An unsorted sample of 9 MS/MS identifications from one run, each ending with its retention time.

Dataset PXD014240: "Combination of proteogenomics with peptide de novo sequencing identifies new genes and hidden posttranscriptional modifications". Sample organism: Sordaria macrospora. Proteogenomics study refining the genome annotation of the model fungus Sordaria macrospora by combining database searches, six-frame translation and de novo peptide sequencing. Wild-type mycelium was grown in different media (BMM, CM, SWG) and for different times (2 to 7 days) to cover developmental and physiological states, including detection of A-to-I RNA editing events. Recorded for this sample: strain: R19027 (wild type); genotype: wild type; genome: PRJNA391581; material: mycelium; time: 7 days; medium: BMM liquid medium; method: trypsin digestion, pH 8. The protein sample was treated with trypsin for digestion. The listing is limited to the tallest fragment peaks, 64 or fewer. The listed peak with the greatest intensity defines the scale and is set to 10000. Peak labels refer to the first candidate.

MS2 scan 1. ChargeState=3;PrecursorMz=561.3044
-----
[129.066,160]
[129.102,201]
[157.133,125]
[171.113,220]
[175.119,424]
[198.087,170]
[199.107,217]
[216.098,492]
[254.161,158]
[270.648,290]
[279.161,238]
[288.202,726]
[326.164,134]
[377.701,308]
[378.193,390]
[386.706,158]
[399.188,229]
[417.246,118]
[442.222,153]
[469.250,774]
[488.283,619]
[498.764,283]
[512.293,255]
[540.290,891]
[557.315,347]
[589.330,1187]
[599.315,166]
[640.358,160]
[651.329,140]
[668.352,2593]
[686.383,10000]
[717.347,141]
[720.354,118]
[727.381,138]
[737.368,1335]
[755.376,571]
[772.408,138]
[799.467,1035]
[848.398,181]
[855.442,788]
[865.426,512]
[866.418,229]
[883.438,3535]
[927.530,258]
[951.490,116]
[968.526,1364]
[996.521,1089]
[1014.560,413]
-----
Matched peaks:
175.119	y1 +R
288.202	y2 +L
417.246	y3 +E
488.283	y4 +A
589.330	y5 +T
686.383	y6 +P
799.467	y7 +L
927.530	y8 +Q
1014.560	y9 +S
254.161	b2 +RP
469.250	b4 +TN
540.290	b5 +A
270.648	b5^2
668.352	b6 +Q
755.376	b7 +S
378.193	b7^2
883.438	b8 +Q
442.222	b8^2
996.521	b9 +L
498.764	b9^2
326.164	b6-NH3^2
737.368	b7-H2O
865.426	b8-H2O
866.418	b8-NH3
512.293	a5
727.381	a7
855.442	a8
968.526	a9
171.113	int. PT-CO
198.087	int. TN-H2O
199.107	int. PT
216.098	int. TN
399.188	int. PTAE
Putative peptide: RPTNAQSQLPTAELR (confidence 99%)
Retention time: 25.4 min

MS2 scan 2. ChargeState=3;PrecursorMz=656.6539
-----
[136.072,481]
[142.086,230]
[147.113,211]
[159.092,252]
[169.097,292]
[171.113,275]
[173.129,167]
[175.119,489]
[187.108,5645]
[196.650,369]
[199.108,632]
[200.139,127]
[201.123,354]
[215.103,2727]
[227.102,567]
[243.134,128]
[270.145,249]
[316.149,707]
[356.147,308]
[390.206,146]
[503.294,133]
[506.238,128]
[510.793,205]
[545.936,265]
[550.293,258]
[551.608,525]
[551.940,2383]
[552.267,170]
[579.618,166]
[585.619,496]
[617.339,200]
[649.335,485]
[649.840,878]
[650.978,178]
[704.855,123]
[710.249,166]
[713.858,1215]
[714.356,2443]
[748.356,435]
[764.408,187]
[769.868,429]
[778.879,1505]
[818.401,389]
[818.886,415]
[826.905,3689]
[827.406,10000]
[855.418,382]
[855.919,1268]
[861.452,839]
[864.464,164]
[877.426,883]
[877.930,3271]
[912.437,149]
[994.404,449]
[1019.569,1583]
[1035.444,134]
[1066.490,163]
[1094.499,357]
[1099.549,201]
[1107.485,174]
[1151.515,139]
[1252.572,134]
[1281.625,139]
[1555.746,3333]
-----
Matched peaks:
175.119	y1 +R
390.206	y3 +NT
503.294	y4 +I
617.339	y5 +N
764.408	y6 +F
1019.569	y8 +RV
649.335	y10^2 +YD
713.858	y11^2 +E
1555.746	y12 +E
826.905	y13^2 +P
551.608	y13^3
877.426	y14^2 +T
215.103	b2 +DV
316.149	b3 +T
704.855	y11-H2O^2
769.868	y12-NH3^2
818.401	y13-NH3^2
187.108	a2
650.978	precursor-NH3^3
171.113	int. TP-CO
173.129	int. VT-CO
199.108	int. TP
201.123	int. VT
227.102	int. PE
356.147	int. PEE
Putative peptide: DVTPEEYDRVFNINTR (confidence 99%)
Retention time: 57.9 min

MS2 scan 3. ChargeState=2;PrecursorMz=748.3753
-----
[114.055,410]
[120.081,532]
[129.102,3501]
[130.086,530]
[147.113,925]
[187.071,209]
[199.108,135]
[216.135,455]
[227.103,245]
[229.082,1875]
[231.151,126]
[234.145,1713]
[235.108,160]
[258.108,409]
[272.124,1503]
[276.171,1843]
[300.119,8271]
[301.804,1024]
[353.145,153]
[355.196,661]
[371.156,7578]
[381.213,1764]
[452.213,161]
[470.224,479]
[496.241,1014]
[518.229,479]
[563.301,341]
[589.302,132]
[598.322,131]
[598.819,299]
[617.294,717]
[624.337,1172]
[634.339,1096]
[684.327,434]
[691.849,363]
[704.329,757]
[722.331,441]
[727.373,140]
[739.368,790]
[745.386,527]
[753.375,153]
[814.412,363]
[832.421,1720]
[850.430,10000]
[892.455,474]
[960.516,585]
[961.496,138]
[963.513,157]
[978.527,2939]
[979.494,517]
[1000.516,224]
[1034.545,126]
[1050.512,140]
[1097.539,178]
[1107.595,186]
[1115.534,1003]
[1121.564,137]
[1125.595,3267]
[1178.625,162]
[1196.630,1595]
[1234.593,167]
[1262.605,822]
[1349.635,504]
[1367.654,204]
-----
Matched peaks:
147.113	y1 +K
234.145	y2 +S
381.213	y3 +F
496.241	y4 +D
624.337	y5 +K
753.375	y6 +E
850.430	y7 +P
978.527	y8 +K
1125.595	y9 +F
563.301	y9^2
1196.630	y10 +A
598.819	y10^2
634.339	y11^2 +A
691.849	y12^2 +D
114.055	b1 +[Acetyl]-A
229.082	b2 +D
300.119	b3 +A
371.156	b4 +A
518.229	b5 +F
1000.516	b9
1115.534	b10 +D
1262.605	b11 +F
1349.635	b12 +S
129.102	y1-H2O
130.086	y1-NH3
216.135	y2-H2O
832.421	y7-H2O
960.516	y8-H2O
961.496	y8-NH3
1178.625	y10-H2O
353.145	b4-H2O
272.124	a3
739.368	precursor-H2O^2
187.071	int. DA
199.108	int. PE-CO
227.103	int. PE
235.108	int. FS
258.108	int. DAA
276.171	int. FK
355.196	int. KPE
470.224	int. PEKD
617.294	int. PEKDF
704.329	int. PEKDFS
120.081	immonium F
Putative peptide: [Acetyl]-ADAAFKPEKDFSK (confidence 99%)
Retention time: 32.9 min

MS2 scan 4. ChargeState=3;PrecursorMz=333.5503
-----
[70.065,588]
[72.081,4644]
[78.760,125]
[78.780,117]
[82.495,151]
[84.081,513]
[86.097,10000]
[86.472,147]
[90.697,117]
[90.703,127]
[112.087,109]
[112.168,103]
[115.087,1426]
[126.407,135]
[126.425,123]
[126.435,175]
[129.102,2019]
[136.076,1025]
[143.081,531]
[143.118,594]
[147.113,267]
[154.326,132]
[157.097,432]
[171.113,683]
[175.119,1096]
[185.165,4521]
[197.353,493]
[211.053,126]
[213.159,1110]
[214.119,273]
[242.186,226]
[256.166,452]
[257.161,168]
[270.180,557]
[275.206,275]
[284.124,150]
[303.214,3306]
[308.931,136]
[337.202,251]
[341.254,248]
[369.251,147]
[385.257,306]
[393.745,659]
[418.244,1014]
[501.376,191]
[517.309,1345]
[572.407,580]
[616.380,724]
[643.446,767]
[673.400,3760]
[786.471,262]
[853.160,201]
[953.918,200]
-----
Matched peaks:
175.119	y1 +R
303.214	y2 +K
418.244	y3 +D
517.309	y4 +V
616.380	y5 +V
673.400	y6 +G
337.202	y6^2
393.745	y7^2 +L
213.159	b2 +IV
185.165	a2
129.102	int. GV-CO
143.118	int. LG-CO
157.097	int. GV
171.113	int. LG
256.166	int. GVV
270.180	int. VLG
369.251	int. VLGV
72.081	immonium V
84.081	immonium K-NH3
86.097	immonium L/I
112.087	immonium R-NH3
Putative peptide: IVLGVVDKR (confidence 99%)
Retention time: 25.1 min

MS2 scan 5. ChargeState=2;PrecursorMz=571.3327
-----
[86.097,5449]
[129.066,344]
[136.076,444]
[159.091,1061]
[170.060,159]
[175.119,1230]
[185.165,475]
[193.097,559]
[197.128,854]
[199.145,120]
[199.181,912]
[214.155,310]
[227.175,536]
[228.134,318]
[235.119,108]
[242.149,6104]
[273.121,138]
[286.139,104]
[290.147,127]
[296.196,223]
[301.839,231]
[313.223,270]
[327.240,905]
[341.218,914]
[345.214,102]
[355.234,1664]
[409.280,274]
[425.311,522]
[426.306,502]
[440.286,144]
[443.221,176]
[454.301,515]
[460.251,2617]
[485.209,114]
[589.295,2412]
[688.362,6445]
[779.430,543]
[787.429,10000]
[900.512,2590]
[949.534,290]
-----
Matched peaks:
175.119	y1 +R
290.147	y2 +D
460.251	y4 +GL
589.295	y5 +E
688.362	y6 +V
787.429	y7 +V
900.512	y8 +I
129.066	b2 +GA
242.149	b3 +L
355.234	b4 +I
454.301	b5 +V
273.121	y2-NH3
443.221	y4-NH3
949.534	b10-H2O
214.155	a3
327.240	a4
426.306	a5
199.145	int. VV
199.181	int. LI-CO
227.175	int. LI
286.139	int. VEG
425.311	int. LIVV
86.097	immonium L/I
Putative peptide: GALIVVEGLDR (confidence 99%)
Retention time: 57.7 min

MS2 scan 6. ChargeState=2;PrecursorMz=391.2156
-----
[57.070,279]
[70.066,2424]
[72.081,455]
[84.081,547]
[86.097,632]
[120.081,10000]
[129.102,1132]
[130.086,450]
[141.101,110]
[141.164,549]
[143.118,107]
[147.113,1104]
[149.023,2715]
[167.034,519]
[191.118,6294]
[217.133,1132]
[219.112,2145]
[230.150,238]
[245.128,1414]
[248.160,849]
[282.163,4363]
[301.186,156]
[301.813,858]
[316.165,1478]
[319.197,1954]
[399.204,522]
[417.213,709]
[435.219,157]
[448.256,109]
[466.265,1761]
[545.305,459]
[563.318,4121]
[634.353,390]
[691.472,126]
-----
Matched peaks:
147.113	y1 +K
248.160	y2 +T
319.197	y3 +A
466.265	y4 +F
563.318	y5 +P
282.163	y5^2
634.353	y6 +A
219.112	b2 +FA
316.165	b3 +P
129.102	y1-H2O
130.086	y1-NH3
230.150	y2-H2O
301.186	y3-H2O
448.256	y4-H2O
545.305	y5-H2O
191.118	a2
217.133	int. PF-CO
245.128	int. PF
417.213	int. PFAT
70.066	immonium P
84.081	immonium K-NH3
120.081	immonium F
Putative peptide: FAPFATK (confidence 99%)
Retention time: 29.1 min

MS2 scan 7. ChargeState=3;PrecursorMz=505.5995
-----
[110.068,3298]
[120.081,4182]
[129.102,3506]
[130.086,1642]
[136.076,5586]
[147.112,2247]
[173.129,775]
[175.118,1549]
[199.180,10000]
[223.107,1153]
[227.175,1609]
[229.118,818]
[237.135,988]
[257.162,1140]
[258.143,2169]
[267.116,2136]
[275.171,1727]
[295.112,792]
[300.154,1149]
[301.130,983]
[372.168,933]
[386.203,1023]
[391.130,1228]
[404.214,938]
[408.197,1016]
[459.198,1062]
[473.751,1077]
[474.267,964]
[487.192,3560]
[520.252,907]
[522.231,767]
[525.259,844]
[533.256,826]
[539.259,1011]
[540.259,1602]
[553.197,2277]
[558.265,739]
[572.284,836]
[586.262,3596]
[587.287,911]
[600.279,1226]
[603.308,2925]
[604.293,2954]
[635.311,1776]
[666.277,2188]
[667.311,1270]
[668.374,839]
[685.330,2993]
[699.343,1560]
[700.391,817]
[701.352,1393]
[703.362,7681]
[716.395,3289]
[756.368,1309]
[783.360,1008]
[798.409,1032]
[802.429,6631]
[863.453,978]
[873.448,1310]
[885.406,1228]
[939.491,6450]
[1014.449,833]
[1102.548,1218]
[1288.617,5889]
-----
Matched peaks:
147.112	y1 +K
275.171	y2 +Q
404.214	y3 +E
533.256	y4 +E
604.293	y5 +A
703.362	y6 +V
802.429	y7 +V
939.491	y8 +H
1102.548	y9 +Y
1288.617	y11 +DA
701.352	y12^2 +L
227.175	b2 +LL
129.102	y1-H2O
130.086	y1-NH3
257.162	y2-H2O
258.143	y2-NH3
386.203	y3-H2O
199.180	a2
229.118	int. LD
237.135	int. HV
300.154	int. LDA
301.130	int. YH
372.168	int. AYH
487.192	int. DAYH
136.076	immonium Y
Putative peptide: LLDAYHVVAEEQK (confidence 99%)
Retention time: 40.9 min

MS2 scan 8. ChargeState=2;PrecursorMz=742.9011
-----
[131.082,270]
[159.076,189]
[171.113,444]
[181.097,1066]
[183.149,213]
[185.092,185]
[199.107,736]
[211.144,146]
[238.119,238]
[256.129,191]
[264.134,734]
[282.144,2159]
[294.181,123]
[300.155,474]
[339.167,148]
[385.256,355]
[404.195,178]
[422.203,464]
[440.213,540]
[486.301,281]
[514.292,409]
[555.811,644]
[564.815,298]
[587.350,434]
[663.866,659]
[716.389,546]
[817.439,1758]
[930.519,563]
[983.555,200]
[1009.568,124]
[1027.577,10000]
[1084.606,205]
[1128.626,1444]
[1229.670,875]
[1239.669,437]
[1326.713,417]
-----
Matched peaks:
385.256	y3 +PIR
486.301	y4 +T
587.350	y5 +T
716.389	y6 +E
817.439	y7 +T
930.519	y8 +I
1027.577	y9 +P
514.292	y9^2
1128.626	y10 +T
564.815	y10^2
1229.670	y11 +T
1326.713	y12 +P
663.866	y12^2
159.076	b2 +SA
256.129	b3 +P
1009.568	y9-H2O
555.811	y10-H2O^2
238.119	b3-H2O
339.167	b4-H2O
440.213	b5-H2O
131.082	a2
171.113	int. PT-CO
181.097	int. PT-H2O
183.149	int. PI-CO
199.107	int. PT
211.144	int. PI
282.144	int. PTT-H2O
300.155	int. PTT
Putative peptide: SAPTTPITETTPIR (confidence 99%)
Retention time: 40.3 min

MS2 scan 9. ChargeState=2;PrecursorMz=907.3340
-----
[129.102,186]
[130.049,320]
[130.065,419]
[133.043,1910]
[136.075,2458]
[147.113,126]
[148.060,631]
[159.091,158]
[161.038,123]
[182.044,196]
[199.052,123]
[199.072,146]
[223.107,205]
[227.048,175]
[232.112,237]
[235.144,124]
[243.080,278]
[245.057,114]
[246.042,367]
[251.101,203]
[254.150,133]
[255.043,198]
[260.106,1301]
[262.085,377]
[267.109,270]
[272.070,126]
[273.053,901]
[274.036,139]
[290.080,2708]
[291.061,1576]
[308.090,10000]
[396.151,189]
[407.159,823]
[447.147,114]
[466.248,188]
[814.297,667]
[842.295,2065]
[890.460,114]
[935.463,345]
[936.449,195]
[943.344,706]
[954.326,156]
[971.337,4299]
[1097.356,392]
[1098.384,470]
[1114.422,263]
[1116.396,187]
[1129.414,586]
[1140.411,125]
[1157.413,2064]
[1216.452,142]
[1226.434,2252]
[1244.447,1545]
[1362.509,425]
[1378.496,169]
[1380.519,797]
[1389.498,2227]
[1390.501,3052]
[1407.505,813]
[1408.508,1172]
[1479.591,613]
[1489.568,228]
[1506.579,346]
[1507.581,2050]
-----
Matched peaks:
148.060	y1 +E
308.090	y2 +C[Carbamidomethyl]
407.159	y3 +V
447.147	b4
842.295	b7 +EEH
971.337	b8 +E
1157.413	b9 +W
1244.447	b10 +S
1407.505	b11 +Y
1506.579	b12 +V
130.049	y1-H2O
290.080	y2-H2O
1226.434	b10-H2O
1389.498	b11-H2O
814.297	a7
943.344	a8
1129.414	a9
1216.452	a10
223.107	int. SY-CO
232.112	int. VC[Carbamidomethyl]-CO
251.101	int. SY
260.106	int. VC[Carbamidomethyl]
267.109	int. EH
396.151	int. EEH
133.043	immonium C(cam)
136.075	immonium Y
159.091	immonium W
1390.501	b11-H2O isotope
1408.508	b11 isotope
Putative peptide: [Gln->pyro-Glu]-QYGDEEHEWSYVC[Carbamidomethyl]E (confidence 99%)
Retention time: 65.7 min